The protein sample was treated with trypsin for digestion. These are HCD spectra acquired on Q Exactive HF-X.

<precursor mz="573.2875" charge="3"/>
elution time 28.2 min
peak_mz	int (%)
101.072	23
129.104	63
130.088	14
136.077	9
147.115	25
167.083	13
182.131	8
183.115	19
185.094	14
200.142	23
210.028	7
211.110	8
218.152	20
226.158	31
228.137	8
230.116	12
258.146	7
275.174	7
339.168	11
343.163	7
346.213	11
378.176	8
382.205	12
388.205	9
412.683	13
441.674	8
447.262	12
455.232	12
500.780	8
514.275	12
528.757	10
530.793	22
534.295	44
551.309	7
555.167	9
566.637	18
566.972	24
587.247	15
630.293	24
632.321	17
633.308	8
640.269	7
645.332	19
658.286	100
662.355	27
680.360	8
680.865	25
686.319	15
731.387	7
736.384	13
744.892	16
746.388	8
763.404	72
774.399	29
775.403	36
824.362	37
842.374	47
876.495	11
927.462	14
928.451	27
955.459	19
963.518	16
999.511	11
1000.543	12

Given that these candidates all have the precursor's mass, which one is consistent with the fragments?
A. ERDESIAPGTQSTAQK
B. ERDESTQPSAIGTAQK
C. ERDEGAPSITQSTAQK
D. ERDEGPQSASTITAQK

Chosen: C (ERDEGAPSITQSTAQK). Count of matched b and y ions: 11 for A, 7 for B, 17 for C and 5 for D.

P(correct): 90%
Ion assignments:
101.072: immonium Q
129.104: y1-H2O
130.088: y1-NH3
147.115: y1
167.083: int. PS-H2O
185.094: int. PS
230.116: int. TQ
258.146: y2-NH3
275.174: y2
346.213: y3
378.176: b7++
382.205: y7++
412.683: b8-H2O++
447.262: y4
528.757: b10++
530.793: y10++
534.295: y5
587.247: b5
630.293: a6
640.269: b6-H2O
645.332: y6-NH3
658.286: b6
662.355: y6
763.404: y7
824.362: b8-H2O
842.374: b8
876.495: y8
927.462: a9
955.459: b9
963.518: y9